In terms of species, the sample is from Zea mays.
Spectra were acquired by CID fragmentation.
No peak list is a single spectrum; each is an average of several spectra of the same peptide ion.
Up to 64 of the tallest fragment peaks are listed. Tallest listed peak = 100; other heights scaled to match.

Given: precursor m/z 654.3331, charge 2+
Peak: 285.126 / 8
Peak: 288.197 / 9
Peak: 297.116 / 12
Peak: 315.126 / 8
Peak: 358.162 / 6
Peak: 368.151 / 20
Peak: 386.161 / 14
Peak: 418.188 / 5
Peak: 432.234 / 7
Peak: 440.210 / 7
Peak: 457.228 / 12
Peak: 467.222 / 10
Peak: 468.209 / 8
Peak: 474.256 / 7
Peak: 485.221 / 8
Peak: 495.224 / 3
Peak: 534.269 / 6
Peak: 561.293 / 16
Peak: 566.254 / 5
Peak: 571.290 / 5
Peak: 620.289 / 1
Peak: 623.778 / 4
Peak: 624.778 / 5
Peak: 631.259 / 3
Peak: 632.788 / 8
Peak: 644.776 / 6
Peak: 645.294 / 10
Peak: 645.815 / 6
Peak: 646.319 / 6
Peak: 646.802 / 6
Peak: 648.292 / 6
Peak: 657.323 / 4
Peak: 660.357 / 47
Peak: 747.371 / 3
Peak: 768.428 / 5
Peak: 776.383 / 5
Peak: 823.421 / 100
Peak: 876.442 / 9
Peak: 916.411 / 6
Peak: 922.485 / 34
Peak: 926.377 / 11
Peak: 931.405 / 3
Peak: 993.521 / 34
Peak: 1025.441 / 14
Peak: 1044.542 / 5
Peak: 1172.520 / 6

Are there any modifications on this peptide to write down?
No, none to report.

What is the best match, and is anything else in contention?
1. EGQAVYVSADLR, 0.99

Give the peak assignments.
288.197 y2, 474.256 y4, 561.293 y5, 660.357 y6, 823.421 y7, 922.485 y8, 993.521 y9, 315.126 b3, 386.161 b4, 485.221 b5, 648.292 b6, 747.371 b7, 457.228 y4-NH3, 297.116 b3-H2O, 368.151 b4-H2O, 467.222 b5-H2O, 468.209 b5-NH3, 631.259 b6-NH3, 358.162 a4, 620.289 a6, 645.815 precursor-NH3(2+), 646.319 precursor-NH3(2+)+i

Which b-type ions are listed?
b3, b4, b5, b6 and b7.

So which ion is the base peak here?
Peak at m/z 823.421, assigned y7: the last 7 residues (YVSADLR), charge 1+.

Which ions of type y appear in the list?
y2, y4, y5, y6, y7, y8 and y9.

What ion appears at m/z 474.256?
The annotation at m/z 474.256 is y4, which stands for the last 4 residues (ADLR), charge 1+.